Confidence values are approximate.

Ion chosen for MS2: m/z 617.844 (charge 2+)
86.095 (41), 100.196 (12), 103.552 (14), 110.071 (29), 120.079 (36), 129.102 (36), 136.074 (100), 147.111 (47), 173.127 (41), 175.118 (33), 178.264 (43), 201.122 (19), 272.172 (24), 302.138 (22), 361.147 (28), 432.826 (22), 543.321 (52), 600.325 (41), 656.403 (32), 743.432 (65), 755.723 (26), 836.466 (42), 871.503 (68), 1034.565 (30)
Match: LSYGASLASIPR
ID confidence: firm
Alternative assignments: none in contention
Modifications: none
Chemical formula: C55H91N15O17
Theoretical neutral mass: 1233.6717 Da
Explained intensity: 56%
Cleavages seen: 7 of 11
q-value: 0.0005
Residues whose order the peaks leave open: L1-S2, G4-A5, A8-I10
Ions assigned: [(86.095, "L/I immonium"), (136.074, "Y immonium"), (173.127, "a2"), (175.118, "y1"), (201.122, "b2"), (272.172, "y2"), (543.321, "y5"), (656.403, "y6"), (743.432, "y7"), (871.503, "y9"), (1034.565, "y10")]

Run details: Experimental condition: organism: Saccharomyces cerevisiae. Enzyme: trypsin. For these spectra the fragmentation method was HCD.